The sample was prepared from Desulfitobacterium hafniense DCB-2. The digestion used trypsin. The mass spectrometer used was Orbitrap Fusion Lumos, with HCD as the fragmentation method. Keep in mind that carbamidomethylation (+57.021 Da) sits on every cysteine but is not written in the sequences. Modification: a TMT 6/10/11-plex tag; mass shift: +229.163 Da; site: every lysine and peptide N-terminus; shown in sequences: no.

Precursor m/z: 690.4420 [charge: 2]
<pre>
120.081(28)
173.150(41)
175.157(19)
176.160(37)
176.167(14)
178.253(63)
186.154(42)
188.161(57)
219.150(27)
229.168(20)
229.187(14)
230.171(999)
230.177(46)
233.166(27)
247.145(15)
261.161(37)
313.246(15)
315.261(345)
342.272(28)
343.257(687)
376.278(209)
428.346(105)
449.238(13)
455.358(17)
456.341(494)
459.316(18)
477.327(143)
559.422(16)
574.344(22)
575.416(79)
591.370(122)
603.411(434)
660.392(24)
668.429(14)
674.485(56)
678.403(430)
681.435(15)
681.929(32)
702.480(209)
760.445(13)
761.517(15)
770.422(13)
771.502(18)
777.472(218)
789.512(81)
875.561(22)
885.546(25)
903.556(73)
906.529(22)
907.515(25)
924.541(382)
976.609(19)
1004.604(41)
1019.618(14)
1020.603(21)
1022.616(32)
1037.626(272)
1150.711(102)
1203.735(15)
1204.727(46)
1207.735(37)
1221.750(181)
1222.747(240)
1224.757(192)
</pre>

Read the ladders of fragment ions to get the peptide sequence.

The uncharged mass of the precursor at m/z 690.4420 (2+) is 1378.869 Da.

y fragments, read from the C-terminus, starting with one water and one proton (19.018):
y1 376.278: +357.260 = K(+229.16)
y2 477.327: +101.049 = T
y3 591.370: +114.043 = N
y4 678.403: +87.033 = S
y5 777.472: +99.069 = V
y6 924.541: +147.069 = F
y7 1037.626: +113.085 = L/I
From the last y ion to the intact peptide (MH+): 342.25 = L/I with the terminal +229.16

b-ion ladder, read starting at the N-terminus, from a single proton (1.007):
b1 343.257: +342.250 = L/I with the terminal +229.16
b2 456.341: +113.084 = L/I
b3 603.411: +147.070 = F
b4 702.480: +99.069 = V
b5 789.512: +87.032 = S
b6 903.556: +114.044 = N
b7 1004.604: +101.048 = T
Between the last b ion and the whole peptide (MH+ - H2O): 357.26 = K(+229.16)

The matched peptide reads LIFVSNTK and has a calculated mass of 1378.859 Da. Caveat: nothing in these steps tells L from I.

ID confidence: 99%
Ion assignments: immonium F (120.08); FV-CO internal (219.15); intact tag (230.17); IF-CO internal (233.17); FV internal (247.15); IF internal (261.16); a1 (315.26); b1 (343.26); y1 (376.28); a2 (428.35); b2 (456.34); y2-H2O (459.32); y2 (477.33); y3-NH3 (574.34); a3 (575.42); y3 (591.37); b3 (603.41); y4-H2O (660.39); a4 (674.49); y4 (678.40); parent-H2O^2 (681.44); parent-NH3^2 (681.93); b4 (702.48); y5-NH3 (760.45); a5 (761.52); b5-H2O (771.50); y5 (777.47); b5 (789.51); a6 (875.56); b6-H2O (885.55); b6 (903.56); y6-H2O (906.53); y6-NH3 (907.52); y6 (924.54); a7 (976.61); b7 (1004.60); y7-H2O (1019.62); y7-NH3 (1020.60); y7 (1037.63)